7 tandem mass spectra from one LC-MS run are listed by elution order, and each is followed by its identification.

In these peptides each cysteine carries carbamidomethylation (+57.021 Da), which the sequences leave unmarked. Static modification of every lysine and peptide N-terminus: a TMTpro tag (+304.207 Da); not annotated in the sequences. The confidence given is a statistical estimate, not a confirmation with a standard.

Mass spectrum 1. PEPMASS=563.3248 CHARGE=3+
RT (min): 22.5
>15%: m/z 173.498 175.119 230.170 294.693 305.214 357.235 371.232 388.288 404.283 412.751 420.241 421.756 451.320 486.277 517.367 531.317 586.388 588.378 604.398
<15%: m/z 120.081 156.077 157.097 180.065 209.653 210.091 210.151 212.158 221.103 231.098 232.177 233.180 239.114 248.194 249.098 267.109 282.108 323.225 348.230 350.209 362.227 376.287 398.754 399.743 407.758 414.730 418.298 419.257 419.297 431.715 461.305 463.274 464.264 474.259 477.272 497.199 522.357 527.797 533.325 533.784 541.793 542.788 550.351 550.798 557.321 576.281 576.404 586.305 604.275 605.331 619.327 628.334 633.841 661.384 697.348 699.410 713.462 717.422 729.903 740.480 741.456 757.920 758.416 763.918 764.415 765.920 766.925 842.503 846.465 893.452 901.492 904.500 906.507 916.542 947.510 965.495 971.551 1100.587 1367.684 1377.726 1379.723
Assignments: 451.320 y1 +K | 588.378 y2 +H | 294.693 y2^2 | 717.422 y3 +E | 846.465 y4 +E | 947.510 y5 +T | 474.259 y5^2 | 542.788 y6^2 +H | 586.305 y7^2 +S | 404.283 b1 +V | 517.367 b2 +L | 604.398 b3 +S | 741.456 b4 +H | 371.232 b4^2 | 842.503 b5 +T | 421.756 b5^2 | 971.551 b6 +E | 486.277 b6^2 | 1100.587 b7 +E | 550.798 b7^2 | 619.327 b8^2 +H | 699.410 y3-H2O | 350.209 y3-H2O^2 | 414.730 y4-H2O^2 | 533.784 y6-H2O^2 | 633.841 y8-H2O^2 | 586.388 b3-H2O | 362.227 b4-H2O^2 | 412.751 b5-H2O^2 | 477.272 b6-H2O^2 | 541.793 b7-H2O^2 | 376.287 a1 | 576.404 a3 | 713.462 a4 | 557.321 p-H2O^3 | 221.103 HT-H2O internal | 231.098 TE internal | 239.114 HT internal | 249.098 EH-H2O internal | 267.109 EH internal | 497.199 HTEE internal | 305.214 intact tag
Call: VLSHTEEHK (confident)

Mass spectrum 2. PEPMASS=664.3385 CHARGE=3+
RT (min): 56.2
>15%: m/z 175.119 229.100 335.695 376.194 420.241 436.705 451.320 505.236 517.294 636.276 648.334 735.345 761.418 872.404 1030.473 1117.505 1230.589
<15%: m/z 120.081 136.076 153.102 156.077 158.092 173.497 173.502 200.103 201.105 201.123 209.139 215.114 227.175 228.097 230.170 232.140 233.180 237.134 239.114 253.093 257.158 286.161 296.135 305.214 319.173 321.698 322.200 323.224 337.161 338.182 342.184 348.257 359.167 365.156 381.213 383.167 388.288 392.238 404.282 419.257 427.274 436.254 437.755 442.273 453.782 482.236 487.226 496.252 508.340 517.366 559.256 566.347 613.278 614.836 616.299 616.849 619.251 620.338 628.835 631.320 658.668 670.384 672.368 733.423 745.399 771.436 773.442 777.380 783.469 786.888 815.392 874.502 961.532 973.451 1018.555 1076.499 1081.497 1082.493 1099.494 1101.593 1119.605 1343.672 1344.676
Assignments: 175.119 y1 +R | 232.140 y2 +G | 319.173 y3 +S | 376.194 y4 +G | 505.236 y5 +E | 636.276 y6 +M | 735.345 y7 +V | 872.404 y8 +H | 436.705 y8^2 | 973.451 y9 +T | 487.226 y9^2 | 1030.473 y10 +G | 1117.505 y11 +S | 559.256 y11^2 | 1230.589 y12 +L | 1343.672 y13 +L | 420.241 b1 +D | 517.294 b2 +P | 648.334 b3 +M | 761.418 b4 +L | 874.502 b5 +L | 961.532 b6 +S | 1018.555 b7 +G | 1119.605 b8 +T | 628.835 b9^2 +H | 158.092 y1-NH3 | 215.114 y2-NH3 | 359.167 y4-NH3 | 619.251 y6-NH3 | 1099.494 y11-H2O | 777.380 y15-H2O^2 | 1101.593 b8-H2O | 620.338 a3 | 733.423 a4 | 658.668 p-NH3^3 | 201.105 PM-CO internal | 201.123 LS internal | 209.139 HV-CO internal | 227.175 LL internal | 229.100 PM internal | 237.134 HV internal | 239.114 TH internal | 296.135 GTH internal | 338.182 THV internal | 342.184 PML internal | 383.167 SGTH internal | 305.214 intact tag | 1344.676 y13+i
Call: DPMLLSGTHVMEGSGR (confident)

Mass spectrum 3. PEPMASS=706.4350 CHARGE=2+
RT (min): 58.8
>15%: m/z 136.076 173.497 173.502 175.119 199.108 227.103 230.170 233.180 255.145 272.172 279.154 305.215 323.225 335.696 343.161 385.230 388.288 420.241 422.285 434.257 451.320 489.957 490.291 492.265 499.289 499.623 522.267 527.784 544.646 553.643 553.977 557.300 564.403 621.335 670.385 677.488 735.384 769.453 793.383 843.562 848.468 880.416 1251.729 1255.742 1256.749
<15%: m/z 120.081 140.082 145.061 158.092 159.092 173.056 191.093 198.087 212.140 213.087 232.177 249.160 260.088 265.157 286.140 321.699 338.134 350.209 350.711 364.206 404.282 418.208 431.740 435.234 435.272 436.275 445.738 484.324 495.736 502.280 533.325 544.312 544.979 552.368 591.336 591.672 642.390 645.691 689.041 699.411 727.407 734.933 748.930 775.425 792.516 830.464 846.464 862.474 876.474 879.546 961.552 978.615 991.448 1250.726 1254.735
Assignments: 451.320 y1 +K | 564.403 y2 +I | 677.488 y3 +L | 792.516 y4 +D | 879.546 y5 +S | 978.615 y6 +V | 434.257 b1 +E | 533.325 b2 +V | 735.384 b4 +SD | 848.468 b5 +L | 961.552 b6 +I | 830.464 b5-H2O | 305.215 intact tag
Call: EVSDLIK (probable)

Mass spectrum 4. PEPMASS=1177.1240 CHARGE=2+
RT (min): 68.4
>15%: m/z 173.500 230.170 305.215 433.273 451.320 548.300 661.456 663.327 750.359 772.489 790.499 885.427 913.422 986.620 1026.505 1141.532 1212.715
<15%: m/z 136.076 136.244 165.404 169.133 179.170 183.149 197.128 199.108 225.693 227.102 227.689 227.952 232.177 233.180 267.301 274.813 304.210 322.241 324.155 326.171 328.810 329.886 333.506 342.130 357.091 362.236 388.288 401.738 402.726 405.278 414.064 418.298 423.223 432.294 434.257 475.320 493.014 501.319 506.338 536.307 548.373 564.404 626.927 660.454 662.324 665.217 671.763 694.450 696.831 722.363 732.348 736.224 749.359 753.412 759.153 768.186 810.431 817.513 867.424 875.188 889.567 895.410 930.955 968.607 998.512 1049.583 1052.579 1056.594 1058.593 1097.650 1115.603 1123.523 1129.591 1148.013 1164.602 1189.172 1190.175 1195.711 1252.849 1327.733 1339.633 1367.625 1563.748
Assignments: 451.320 y1 +K | 564.404 y2 +L | 661.456 y3 +P | 790.499 y4 +E | 889.567 y5 +V | 986.620 y6 +P | 1212.715 y8 +PE | 1327.733 y9 +D | 433.273 b1 +Q | 548.300 b2 +D | 663.327 b3 +D | 750.359 b4 +S | 913.422 b5 +Y | 1026.505 b6 +I | 1141.532 b7 +D | 1367.625 b9 +PE | 1563.748 b11 +PV | 772.489 y4-H2O | 968.607 y6-H2O | 1097.650 y7-H2O | 732.348 b4-H2O | 895.410 b5-H2O | 1123.523 b7-H2O | 405.278 a1 | 722.363 a4 | 885.427 a5 | 998.512 a6 | 1339.633 a9 | 169.133 PV-CO internal | 197.128 PV internal | 199.108 PE-CO internal | 227.102 PE internal | 324.155 PEP internal | 326.171 IDP internal | 342.130 DPE internal | 423.223 PEPV internal | 536.307 PVEPL internal | 136.076 immonium Y | 305.215 intact tag
Call: QDDSYIDPEPVEPLK (confident)

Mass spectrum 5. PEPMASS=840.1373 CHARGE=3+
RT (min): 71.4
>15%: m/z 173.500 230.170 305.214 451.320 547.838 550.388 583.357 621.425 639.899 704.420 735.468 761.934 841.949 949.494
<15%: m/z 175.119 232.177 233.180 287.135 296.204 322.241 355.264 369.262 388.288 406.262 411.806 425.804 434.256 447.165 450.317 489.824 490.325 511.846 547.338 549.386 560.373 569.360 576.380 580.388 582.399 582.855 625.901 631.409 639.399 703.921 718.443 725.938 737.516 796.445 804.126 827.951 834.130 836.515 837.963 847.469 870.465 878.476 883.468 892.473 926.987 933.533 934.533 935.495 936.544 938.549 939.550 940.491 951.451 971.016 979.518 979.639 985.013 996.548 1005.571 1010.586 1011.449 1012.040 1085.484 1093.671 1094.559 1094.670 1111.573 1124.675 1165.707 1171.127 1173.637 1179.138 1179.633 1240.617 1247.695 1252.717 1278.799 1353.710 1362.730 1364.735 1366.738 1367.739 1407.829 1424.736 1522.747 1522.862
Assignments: 451.320 y1 +K | 550.388 y2 +V | 621.425 y3 +A | 735.468 y4 +N | 836.515 y5 +T | 996.548 y6 +C | 1111.573 y7 +D | 1240.617 y8 +E | 1353.710 y9 +I | 1424.736 y10 +A | 737.516 b1 +K | 369.262 b1^2 | 425.804 b2^2 +L | 979.639 b3 +E | 490.325 b3^2 | 1094.670 b4 +D | 547.838 b4^2 | 1165.707 b5 +A | 583.357 b5^2 | 1278.799 b6 +I | 639.899 b6^2 | 1407.829 b7 +E | 704.420 b7^2 | 1522.862 b8 +D | 761.934 b8^2 | 841.949 b9^2 +C | 892.473 b10^2 +T | 949.494 b11^2 +N | 985.013 b12^2 +A | 718.443 y4-NH3 | 979.518 y6-NH3 | 1522.747 y11-NH3 | 883.468 b10-H2O^2 | 940.491 b11-H2O^2 | 834.130 p-H2O^3 | 287.135 TNA internal | 447.165 CTNA internal | 305.214 intact tag
Call: KLEDAIEDCTNAVK (confident)

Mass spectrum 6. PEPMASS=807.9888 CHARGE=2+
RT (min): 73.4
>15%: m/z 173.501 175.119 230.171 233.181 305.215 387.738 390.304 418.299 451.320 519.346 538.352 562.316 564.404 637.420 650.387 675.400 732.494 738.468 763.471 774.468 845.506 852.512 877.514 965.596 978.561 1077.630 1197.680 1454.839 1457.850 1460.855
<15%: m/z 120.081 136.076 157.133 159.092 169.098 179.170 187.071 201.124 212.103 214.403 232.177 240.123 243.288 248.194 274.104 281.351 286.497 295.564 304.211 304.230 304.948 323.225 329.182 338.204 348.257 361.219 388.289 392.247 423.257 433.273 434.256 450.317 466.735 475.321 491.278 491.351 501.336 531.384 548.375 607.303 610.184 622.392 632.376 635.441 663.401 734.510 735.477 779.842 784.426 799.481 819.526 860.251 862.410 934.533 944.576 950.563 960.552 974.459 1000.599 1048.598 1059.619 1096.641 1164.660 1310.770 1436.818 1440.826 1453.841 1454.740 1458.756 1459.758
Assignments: 451.320 y1 +K | 538.352 y2 +S | 637.420 y3 +V | 738.468 y4 +T | 852.512 y5 +N | 965.596 y6 +L | 1096.641 y7 +M | 1197.680 y8 +T | 418.299 b1 +L | 519.346 b2 +T | 650.387 b3 +M | 763.471 b4 +L | 877.514 b5 +N | 978.561 b6 +T | 1077.630 b7 +V | 1164.660 b8 +S | 501.336 b2-H2O | 632.376 b3-H2O | 960.552 b6-H2O | 1059.619 b7-H2O | 390.304 a1 | 491.351 a2 | 622.392 a3 | 735.477 a4 | 950.563 a6 | 799.481 p-NH3^2 | 201.124 TV internal | 329.182 LNT internal | 305.215 intact tag
Call: LTMLNTVSK (confident)

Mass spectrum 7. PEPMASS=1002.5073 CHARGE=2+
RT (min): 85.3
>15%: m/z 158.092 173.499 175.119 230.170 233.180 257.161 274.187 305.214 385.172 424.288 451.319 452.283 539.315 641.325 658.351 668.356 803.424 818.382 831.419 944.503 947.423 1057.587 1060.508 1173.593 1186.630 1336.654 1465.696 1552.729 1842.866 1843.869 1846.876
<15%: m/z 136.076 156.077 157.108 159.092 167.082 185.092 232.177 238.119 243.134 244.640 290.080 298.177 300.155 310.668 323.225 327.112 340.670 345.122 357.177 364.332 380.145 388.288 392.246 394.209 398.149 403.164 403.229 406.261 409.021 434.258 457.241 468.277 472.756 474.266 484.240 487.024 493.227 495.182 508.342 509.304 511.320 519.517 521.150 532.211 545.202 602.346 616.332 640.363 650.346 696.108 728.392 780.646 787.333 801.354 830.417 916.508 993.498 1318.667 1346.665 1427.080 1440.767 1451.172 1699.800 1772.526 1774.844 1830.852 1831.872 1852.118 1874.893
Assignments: 175.119 y1 +R | 274.187 y2 +V | 403.229 y3 +E | 474.266 y4 +A | 658.351 y6 +PS | 818.382 y7 +C | 947.423 y8 +E | 1060.508 y9 +L | 1173.593 y10 +L | 1336.654 y11 +Y | 1465.696 y12 +E | 1552.729 y13 +S | 452.283 b1 +F | 539.315 b2 +S | 668.356 b3 +E | 831.419 b4 +Y | 944.503 b5 +L | 1057.587 b6 +L | 1186.630 b7 +E | 1346.665 b8 +C | 157.108 y1-H2O | 158.092 y1-NH3 | 257.161 y2-NH3 | 457.241 y4-NH3 | 641.325 y6-NH3 | 801.354 y7-NH3 | 650.346 b3-H2O | 424.288 a1 | 511.320 a2 | 640.363 a3 | 803.424 a4 | 916.508 a5 | 1318.667 a8 | 993.498 p-H2O^2 | 167.082 PS-H2O internal | 185.092 PS internal | 243.134 LE internal | 290.080 EC internal | 300.155 AEV internal | 327.112 CPS-H2O internal | 345.122 CPS internal | 380.145 SEY internal | 385.172 PSAE internal | 403.164 LEC internal | 484.240 PSAEV internal | 493.227 SEYL internal | 136.076 immonium Y | 305.214 intact tag
Call: FSEYLLECPSAEVR (confident)

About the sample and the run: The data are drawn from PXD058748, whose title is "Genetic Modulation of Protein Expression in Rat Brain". The analysed material came from Rattus norvegicus. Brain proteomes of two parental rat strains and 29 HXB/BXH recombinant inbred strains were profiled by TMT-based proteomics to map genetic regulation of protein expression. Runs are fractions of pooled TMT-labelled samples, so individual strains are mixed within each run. Sample conditions: material: whole brain. Enzymatic digestion was performed using trypsin. Tandem mass spectra were obtained on Orbitrap Fusion by means of HCD fragmentation.